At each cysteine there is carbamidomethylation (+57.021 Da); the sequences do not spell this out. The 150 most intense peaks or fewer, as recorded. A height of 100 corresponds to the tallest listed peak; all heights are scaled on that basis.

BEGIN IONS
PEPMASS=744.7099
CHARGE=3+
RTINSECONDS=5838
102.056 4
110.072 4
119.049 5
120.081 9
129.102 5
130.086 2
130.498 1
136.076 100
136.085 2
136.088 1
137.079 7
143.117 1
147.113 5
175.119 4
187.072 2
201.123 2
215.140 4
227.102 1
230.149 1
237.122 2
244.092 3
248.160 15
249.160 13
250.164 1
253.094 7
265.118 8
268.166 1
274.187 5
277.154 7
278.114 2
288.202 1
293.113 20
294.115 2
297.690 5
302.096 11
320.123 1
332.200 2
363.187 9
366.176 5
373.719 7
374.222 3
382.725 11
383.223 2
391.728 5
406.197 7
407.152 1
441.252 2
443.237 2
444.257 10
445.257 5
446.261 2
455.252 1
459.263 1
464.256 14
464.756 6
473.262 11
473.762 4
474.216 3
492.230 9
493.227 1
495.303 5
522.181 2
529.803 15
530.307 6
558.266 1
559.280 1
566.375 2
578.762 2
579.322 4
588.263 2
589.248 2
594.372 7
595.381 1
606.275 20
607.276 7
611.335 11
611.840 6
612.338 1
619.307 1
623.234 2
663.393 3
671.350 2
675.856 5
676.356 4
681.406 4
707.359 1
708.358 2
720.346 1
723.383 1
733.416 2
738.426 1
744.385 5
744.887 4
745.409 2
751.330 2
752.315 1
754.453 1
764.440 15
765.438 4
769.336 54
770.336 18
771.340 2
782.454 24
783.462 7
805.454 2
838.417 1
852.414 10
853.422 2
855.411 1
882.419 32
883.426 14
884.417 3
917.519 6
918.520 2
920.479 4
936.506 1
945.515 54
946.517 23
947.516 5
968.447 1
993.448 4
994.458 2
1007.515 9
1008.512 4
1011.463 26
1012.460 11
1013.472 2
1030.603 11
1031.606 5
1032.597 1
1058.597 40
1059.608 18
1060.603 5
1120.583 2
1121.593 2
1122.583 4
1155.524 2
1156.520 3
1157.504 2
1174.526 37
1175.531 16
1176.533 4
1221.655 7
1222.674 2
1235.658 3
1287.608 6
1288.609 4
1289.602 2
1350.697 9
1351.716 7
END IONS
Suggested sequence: RPGIAVSTYIYELYNEDTK (very strong)
Calculated monoisotopic mass: 2231.1110 Da
Mass error: -1.4 ppm
Share of listed intensity explained: 81%
Backbone bonds with an ion: 14 of 18
Measured neutral mass: 2231.108 Da
Order not shown by the fragments: R1-A5
Fragment ions: y1 at 147.113, y2 at 248.160, y3 at 363.187, y4 at 492.230, y5 at 606.275, y6 at 769.336, y7 at 882.419, y8 at 1011.463, y9 at 1174.526, y10 at 1287.608, b5 at 495.303, b6 at 594.372, b6++ at 297.690, b7 at 681.406, b8 at 782.454, b8++ at 391.728, b9 at 945.515, b9++ at 473.262, b10 at 1058.597, b10++ at 529.803, b11 at 1221.655, b11++ at 611.335, b12 at 1350.697, b12++ at 675.856, y1-H2O at 129.102, y1-NH3 at 130.086, y2-H2O at 230.149, y4-H2O at 474.216, y5-H2O at 588.263, y5-NH3 at 589.248, y6-H2O at 751.330, y6-NH3 at 752.315, y8-H2O at 993.448, y9-H2O at 1156.520, y9-NH3 at 1157.504, y9-H2O++ at 578.762, b7-H2O at 663.393, b7-H2O++ at 332.200, b8-H2O at 764.440, b8-H2O++ at 382.725, b9-H2O++ at 464.256, a6 at 566.375, a8 at 754.453, a9 at 917.519, a10 at 1030.603, internal-TY-CO at 237.122, internal-NE at 244.092, internal-YI-CO at 249.160, internal-TY at 265.118, internal-PGI at 268.166, internal-YI at 277.154, internal-YN at 278.114, internal-YE at 293.113, internal-IYE at 406.197, internal-YNED at 522.181, immonium E at 102.056, immonium Y at 136.076, immonium Y isotope at 137.079, internal-YI-CO isotope at 250.164, internal-YE isotope at 294.115, b8-H2O++ isotope at 383.223, b9-H2O++ isotope at 464.756, b9++ isotope at 473.762, b10++ isotope at 530.307, y5 isotope at 607.276, b11++ isotope at 611.840, b11++ 2nd isotope at 612.338, b12++ isotope at 676.356, b8-H2O isotope at 765.438, y6 isotope at 770.336, y6 2nd isotope at 771.340, b8 isotope at 783.462, y7 isotope at 883.426, a9 isotope at 918.520, b9 isotope at 946.517, b9 2nd isotope at 947.516, y8-H2O isotope at 994.458, y8 isotope at 1012.460, y8 2nd isotope at 1013.472, a10 isotope at 1031.606, b10 isotope at 1059.608, b10 2nd isotope at 1060.603, y9 isotope at 1175.531, y9 2nd isotope at 1176.533, y10 isotope at 1288.609, y10 2nd isotope at 1289.602

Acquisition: The sample derives from Arabidopsis thaliana. Sample details: strain: Columbia-0; genotype: wild type. Peptides were generated by digestion with trypsin. Instrument and fragmentation method: Q Exactive HF, HCD.